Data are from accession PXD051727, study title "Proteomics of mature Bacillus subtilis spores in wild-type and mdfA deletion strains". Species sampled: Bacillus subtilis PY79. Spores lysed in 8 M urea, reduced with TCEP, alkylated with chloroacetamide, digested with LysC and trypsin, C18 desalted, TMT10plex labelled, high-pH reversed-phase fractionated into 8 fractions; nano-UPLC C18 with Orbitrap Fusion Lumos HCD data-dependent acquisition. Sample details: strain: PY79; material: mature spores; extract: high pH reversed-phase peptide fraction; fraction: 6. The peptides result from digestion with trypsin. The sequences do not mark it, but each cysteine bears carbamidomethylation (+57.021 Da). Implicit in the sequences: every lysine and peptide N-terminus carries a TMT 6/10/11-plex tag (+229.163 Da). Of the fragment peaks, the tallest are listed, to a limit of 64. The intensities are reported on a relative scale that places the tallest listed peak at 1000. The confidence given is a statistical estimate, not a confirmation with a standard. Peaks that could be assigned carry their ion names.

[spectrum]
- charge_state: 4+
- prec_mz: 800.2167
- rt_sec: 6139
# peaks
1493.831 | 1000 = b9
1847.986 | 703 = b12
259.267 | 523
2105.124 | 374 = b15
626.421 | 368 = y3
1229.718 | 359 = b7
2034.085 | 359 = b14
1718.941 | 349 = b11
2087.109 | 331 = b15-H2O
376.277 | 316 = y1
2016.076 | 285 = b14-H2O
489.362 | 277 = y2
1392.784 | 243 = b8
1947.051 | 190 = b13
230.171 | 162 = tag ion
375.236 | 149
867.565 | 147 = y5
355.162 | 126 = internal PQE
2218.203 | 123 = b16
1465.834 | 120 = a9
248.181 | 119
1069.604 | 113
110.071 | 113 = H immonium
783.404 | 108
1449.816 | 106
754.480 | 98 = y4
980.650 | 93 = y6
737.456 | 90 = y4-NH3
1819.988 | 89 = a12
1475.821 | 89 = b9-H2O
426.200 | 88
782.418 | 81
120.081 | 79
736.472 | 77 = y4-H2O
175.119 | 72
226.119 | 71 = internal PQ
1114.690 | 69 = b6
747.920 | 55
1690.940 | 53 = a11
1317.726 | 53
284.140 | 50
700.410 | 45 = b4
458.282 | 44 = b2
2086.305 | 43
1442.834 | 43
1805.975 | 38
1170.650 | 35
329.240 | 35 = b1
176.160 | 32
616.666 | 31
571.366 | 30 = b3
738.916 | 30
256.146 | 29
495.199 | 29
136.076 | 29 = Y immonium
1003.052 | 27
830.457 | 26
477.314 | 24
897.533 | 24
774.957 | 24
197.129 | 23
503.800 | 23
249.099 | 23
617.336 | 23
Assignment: VEIEGKDYTPQEVSAIILQHLK - near certain
Chemical formula: C137[13C]12H244N31[15N]3O42
Mass error: +1.9 ppm
Explained intensity: 76%
From protein: Chaperone protein DnaK (dnaK, P17820)
Protein positions: 77-98
Organism: Bacillus subtilis
Residues whose order the peaks leave open: G5-K6, P10-Q11